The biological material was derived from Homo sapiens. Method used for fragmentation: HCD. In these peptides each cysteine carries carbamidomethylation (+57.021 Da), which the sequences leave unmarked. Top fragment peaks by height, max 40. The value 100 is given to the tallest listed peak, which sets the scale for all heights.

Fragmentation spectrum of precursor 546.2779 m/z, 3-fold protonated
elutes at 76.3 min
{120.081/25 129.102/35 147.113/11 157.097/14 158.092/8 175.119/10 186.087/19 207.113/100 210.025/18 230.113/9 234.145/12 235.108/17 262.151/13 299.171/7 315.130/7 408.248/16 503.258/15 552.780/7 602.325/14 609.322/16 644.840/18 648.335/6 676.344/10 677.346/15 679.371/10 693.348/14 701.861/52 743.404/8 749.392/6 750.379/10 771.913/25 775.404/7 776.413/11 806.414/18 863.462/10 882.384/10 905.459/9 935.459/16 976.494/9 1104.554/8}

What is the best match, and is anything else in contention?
{"SFNALQEEKQDLSK": "firm"}

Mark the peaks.
147.11 (y1), 234.15 (y2), 976.49 (y8), 1104.55 (y9), 552.78 (y9^2), 609.32 (y10^2), 644.84 (y11^2), 701.86 (y12^2), 235.11 (b2), 129.10 (y1-H2O), 207.11 (a2), 158.09 (int NA-CO), 186.09 (int NA), 299.17 (int NAL), 120.08 (imm(F))

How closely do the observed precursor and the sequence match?
Against the calculated m/z of 546.2774, the error is +0.9 ppm.

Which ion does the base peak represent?
That peak, m/z 207.113, is a2: the first 2 residues (SF), charge 1+, minus CO.